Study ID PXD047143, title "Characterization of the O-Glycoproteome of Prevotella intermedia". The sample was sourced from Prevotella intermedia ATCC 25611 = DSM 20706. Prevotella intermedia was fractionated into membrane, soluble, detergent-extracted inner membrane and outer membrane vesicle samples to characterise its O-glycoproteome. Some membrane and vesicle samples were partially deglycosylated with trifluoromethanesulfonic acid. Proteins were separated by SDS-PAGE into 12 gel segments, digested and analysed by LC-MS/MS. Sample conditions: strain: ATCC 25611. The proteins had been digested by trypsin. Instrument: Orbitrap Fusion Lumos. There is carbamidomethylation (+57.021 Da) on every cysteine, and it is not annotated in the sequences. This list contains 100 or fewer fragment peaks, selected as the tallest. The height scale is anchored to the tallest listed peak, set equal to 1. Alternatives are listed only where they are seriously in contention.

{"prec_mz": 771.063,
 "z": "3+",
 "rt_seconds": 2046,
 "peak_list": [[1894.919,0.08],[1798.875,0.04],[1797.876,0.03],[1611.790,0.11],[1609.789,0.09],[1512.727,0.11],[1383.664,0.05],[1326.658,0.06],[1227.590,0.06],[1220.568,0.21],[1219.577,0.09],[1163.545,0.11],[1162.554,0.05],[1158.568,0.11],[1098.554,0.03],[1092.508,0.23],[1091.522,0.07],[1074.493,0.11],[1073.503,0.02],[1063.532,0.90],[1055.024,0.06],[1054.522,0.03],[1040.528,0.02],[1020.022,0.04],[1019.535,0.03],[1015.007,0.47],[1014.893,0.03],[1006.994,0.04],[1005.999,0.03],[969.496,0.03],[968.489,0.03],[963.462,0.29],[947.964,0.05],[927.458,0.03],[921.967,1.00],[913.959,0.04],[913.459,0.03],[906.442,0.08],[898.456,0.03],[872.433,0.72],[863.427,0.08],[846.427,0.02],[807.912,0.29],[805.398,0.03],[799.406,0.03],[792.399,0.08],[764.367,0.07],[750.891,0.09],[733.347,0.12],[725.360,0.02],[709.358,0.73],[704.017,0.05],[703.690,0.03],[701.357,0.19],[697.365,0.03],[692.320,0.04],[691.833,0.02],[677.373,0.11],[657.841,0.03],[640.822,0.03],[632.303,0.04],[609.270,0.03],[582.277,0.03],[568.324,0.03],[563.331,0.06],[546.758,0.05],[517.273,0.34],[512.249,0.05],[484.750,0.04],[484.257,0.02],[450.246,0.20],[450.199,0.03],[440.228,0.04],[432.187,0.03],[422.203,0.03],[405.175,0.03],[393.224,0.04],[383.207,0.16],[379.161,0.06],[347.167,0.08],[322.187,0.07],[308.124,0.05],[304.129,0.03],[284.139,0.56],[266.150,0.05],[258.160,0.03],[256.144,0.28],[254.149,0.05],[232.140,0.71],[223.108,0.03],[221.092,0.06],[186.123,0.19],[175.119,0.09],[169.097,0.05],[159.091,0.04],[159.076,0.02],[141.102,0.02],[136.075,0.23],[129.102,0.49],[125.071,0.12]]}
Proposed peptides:
1. GKPWVENVSRPNTITDGLN[+0.9840]GR, 99%
Formula: C99H159N31O33
Monoisotopic mass: 2310.1717 Da
Share of listed intensity explained: 63%
Bond coverage: 16 of 20
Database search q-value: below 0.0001
Precursor neutral mass: 2310.167 Da
Order not shown by the fragments: G1-K2, P11-T13, G17-L18
Peaks accounted for:
imm W	159.091
b2-NH3	169.097
y1	175.119
b2	186.123
y2	232.140
int PW-CO	256.144
b3-NH3	266.150
int PW	284.139
y3	347.167
int PWV	383.207
int PWVE	512.249
y5	517.273
b5	568.324
y6	632.303
y12++	657.841
b6	697.365
y13++	701.357
y19+++	709.358
int PWVENV	725.360
y7	733.347
y14++	750.891
y15-NH3++	799.406
y15++	807.912
y8	846.427
y16-H2O++	863.427
y16++	872.433
y17-NH3++	913.459
y17-NH3++ iso1	913.959
y17++	921.967
y18-H2O++	1005.999
y18++	1015.007
b19++	1040.528
y19-H2O++	1054.522
y19-NH3++	1055.024
y19++	1063.532
y11	1158.568